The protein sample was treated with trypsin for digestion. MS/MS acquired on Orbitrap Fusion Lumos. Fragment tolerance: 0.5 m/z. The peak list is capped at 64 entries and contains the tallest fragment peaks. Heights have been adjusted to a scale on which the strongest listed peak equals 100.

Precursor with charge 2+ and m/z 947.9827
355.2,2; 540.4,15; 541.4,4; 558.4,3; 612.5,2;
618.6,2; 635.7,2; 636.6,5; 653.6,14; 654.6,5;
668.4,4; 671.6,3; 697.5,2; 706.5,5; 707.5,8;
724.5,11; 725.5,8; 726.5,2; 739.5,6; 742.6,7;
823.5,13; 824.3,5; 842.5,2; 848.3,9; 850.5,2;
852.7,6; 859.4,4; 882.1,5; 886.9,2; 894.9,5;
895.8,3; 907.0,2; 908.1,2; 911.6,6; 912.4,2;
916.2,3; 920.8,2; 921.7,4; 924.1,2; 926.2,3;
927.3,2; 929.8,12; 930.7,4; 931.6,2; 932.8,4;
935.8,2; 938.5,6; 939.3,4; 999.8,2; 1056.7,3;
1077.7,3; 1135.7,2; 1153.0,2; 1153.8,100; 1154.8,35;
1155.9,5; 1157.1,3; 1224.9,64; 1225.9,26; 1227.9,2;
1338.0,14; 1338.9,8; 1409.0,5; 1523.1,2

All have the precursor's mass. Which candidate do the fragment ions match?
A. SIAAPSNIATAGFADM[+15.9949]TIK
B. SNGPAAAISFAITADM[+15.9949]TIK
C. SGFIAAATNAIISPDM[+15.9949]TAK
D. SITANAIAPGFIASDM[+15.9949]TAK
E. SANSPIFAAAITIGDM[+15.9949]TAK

D. Matched b and y ions: 2 for A, 2 for B, 1 for C, 17 for D and 3 for E.

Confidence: 0.99
What each peak is:
- y11+, 1153.8
- y12+, 1224.9
- y11+ M+1, 1154.8
- y12+ M+1, 1225.9
- b6-H2O+, 540.4
- b7-H2O+, 653.6
- y13+, 1338.0
- b8-H2O+, 724.5
- y17++, 848.3
- y13+ M+1, 1338.9
- b8+, 742.6
- y8+, 852.7
- y7+, 739.5
- y14+, 1409.0
- y6+, 668.4
- b6+, 558.4
- b7+, 671.6
- y10+, 1056.7
- b13+, 1227.9
- y11-H2O+, 1135.7
- y15+, 1523.1
- y9+, 999.8